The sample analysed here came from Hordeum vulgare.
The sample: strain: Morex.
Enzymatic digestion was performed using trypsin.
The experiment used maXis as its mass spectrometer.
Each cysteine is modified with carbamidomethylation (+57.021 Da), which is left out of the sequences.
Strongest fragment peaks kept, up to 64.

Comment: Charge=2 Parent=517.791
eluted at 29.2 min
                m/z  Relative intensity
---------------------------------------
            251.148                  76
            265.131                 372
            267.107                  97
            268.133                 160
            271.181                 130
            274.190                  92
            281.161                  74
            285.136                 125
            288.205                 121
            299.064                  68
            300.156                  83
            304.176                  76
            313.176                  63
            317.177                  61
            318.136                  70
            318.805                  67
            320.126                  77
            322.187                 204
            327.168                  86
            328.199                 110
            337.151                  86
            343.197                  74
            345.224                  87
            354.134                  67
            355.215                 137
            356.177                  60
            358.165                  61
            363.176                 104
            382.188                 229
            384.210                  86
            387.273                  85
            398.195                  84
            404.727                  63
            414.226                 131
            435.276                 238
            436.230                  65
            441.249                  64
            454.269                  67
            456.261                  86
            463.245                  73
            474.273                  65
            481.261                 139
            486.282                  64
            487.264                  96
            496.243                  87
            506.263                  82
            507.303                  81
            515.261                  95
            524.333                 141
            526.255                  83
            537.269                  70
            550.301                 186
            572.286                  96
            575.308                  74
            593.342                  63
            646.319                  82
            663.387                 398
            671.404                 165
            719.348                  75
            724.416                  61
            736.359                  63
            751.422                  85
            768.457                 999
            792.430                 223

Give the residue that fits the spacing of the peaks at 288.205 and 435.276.
A residue mass of 147.068, that of phenylalanine (F), matches the observed gap of 147.071.

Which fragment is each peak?
y2: 288.205
y3: 435.276
y4: 550.301
y5: 663.387
y6: 792.430
y2-NH3: 271.181

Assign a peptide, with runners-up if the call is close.
  NKELDFLR, 99%

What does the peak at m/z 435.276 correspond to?
The peak at m/z 435.276 is assigned to y3, which represents the last 3 residues (FLR), charge 1+.

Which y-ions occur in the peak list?
y2, y3, y4, y5 and y6.

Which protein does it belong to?
Predicted protein (F2DJ19), residues 62 to 69.

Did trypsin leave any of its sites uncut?
Missed cleavage count: 1; located after K2.